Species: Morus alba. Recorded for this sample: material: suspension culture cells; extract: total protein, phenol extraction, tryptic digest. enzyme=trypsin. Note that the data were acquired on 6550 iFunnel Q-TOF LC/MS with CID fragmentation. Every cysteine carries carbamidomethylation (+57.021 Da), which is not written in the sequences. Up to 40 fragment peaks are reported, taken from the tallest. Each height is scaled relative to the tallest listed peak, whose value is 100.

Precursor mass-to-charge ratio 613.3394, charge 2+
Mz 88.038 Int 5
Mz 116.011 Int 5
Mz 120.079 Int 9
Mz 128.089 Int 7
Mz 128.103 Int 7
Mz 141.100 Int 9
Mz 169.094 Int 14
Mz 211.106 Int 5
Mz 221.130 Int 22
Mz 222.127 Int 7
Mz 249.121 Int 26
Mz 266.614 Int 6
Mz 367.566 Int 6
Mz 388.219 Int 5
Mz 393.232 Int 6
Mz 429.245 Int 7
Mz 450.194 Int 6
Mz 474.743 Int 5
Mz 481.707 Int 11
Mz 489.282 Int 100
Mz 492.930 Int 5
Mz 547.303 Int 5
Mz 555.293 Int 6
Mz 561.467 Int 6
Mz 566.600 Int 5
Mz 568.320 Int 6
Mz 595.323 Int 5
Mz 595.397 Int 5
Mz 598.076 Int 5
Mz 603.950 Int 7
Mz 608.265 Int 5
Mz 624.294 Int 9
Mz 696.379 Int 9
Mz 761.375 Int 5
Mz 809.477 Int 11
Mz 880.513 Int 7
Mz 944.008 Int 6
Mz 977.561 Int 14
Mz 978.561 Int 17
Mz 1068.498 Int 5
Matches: {"TFPALFNLFR": "fairly confident"}
Modifications: none | Cleavages seen: 4 of 9 | Measured neutral mass: 1224.664 Da
Marked peaks:
Mz 88.038 Int 5 <?>
Mz 116.011 Int 5 <?>
Mz 120.079 Int 9 <F immonium>
Mz 128.089 Int 7 <?>
Mz 128.103 Int 7 <?>
Mz 141.100 Int 9 <?>
Mz 169.094 Int 14 <?>
Mz 211.106 Int 5 <?>
Mz 221.130 Int 22 <a2>
Mz 222.127 Int 7 <?>
Mz 249.121 Int 26 <b2>
Mz 266.614 Int 6 <?>
Mz 367.566 Int 6 <?>
Mz 388.219 Int 5 <?>
Mz 393.232 Int 6 <?>
Mz 429.245 Int 7 <?>
Mz 450.194 Int 6 <?>
Mz 474.743 Int 5 <?>
Mz 481.707 Int 11 <?>
Mz 489.282 Int 100 <y8^2>
Mz 492.930 Int 5 <?>
Mz 547.303 Int 5 <?>
Mz 555.293 Int 6 <?>
Mz 561.467 Int 6 <?>
Mz 566.600 Int 5 <?>
Mz 568.320 Int 6 <?>
Mz 595.323 Int 5 <?>
Mz 595.397 Int 5 <?>
Mz 598.076 Int 5 <?>
Mz 603.950 Int 7 <?>
Mz 608.265 Int 5 <?>
Mz 624.294 Int 9 <?>
Mz 696.379 Int 9 <y5>
Mz 761.375 Int 5 <?>
Mz 809.477 Int 11 <y6>
Mz 880.513 Int 7 <y7>
Mz 944.008 Int 6 <?>
Mz 977.561 Int 14 <y8>
Mz 978.561 Int 17 <y8 M+1>
Mz 1068.498 Int 5 <?>